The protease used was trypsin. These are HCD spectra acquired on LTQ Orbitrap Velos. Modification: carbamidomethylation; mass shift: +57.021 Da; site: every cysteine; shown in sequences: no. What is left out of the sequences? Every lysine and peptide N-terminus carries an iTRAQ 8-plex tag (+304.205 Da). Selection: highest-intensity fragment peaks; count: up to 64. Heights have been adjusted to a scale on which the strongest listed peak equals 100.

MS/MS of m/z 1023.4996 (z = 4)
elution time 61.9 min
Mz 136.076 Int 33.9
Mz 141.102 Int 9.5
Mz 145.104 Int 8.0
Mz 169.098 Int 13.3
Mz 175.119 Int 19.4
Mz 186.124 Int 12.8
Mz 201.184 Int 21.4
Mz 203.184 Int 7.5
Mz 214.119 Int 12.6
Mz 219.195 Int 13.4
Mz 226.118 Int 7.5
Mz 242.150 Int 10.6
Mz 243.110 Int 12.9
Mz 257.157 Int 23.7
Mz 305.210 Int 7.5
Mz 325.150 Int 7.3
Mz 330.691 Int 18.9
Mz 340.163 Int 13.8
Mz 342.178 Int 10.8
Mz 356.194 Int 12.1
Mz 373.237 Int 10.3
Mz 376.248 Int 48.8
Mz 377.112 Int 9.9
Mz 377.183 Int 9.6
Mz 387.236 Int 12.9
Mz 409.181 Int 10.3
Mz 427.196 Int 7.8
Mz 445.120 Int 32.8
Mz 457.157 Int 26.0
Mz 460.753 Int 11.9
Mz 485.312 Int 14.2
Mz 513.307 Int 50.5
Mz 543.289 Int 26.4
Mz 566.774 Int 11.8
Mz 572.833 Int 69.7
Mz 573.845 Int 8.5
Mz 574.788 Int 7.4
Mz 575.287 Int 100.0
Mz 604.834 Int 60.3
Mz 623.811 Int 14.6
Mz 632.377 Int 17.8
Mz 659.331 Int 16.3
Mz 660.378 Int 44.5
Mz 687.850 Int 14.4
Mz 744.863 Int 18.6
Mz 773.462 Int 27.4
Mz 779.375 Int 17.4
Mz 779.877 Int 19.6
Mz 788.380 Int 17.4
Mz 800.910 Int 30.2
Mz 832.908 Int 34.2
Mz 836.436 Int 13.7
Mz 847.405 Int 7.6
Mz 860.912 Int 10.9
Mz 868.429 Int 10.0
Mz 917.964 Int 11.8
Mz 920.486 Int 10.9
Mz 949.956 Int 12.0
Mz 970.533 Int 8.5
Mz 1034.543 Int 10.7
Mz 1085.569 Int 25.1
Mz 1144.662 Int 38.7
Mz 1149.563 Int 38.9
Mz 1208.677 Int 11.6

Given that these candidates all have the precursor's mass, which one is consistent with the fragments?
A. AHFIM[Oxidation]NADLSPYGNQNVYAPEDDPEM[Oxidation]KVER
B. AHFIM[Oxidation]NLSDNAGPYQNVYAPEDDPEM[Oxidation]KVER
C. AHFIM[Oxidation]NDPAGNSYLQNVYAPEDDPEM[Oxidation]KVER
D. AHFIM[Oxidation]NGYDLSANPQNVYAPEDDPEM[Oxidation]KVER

Best fit: C
Tally of matched b and y ions: 16 for A, 16 for B, 23 for C and 16 for D.

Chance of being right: 99%
Annotated peaks:
ion	m/z
immonium Y	136.08
int. PA-CO	141.10
int. PA	169.10
y1	175.12
int. NV-CO	186.12
int. NV	214.12
int. PAG	226.12
int. LQ	242.15
int. QN	243.11
b2++	257.16
whole tag	305.21
b3++	330.69
int. PAGN	340.16
int. QNV	342.18
int. LQN	356.19
b1	376.25
int. M[Oxidation]ND	377.11
int. NVY	377.18
b4++	387.24
int. PAGNS	427.20
int. PEDD	457.16
b5++	460.75
a2	485.31
b2	513.31
b7-NH3++	566.77
y7-CH4SO++	572.83
b7++	575.29
y7++	604.83
b8++	623.81
a3	632.38
b9++	659.33
b3	660.38
b10++	687.85
b11++	744.86
b4	773.46
b12-H2O++	779.38
b12-NH3++	779.88
b12++	788.38
y11-CH4SO++	800.91
y11++	832.91
y12-CH4SO++	836.44
b13-H2O++	860.91
y12++	868.43
y13-CH4SO++	917.96
b5	920.49
y13++	949.96
b6-CH4SO	970.53
b6	1034.54
b7-CH4SO	1085.57
y7-CH4SO	1144.66
b7	1149.56
y7	1208.68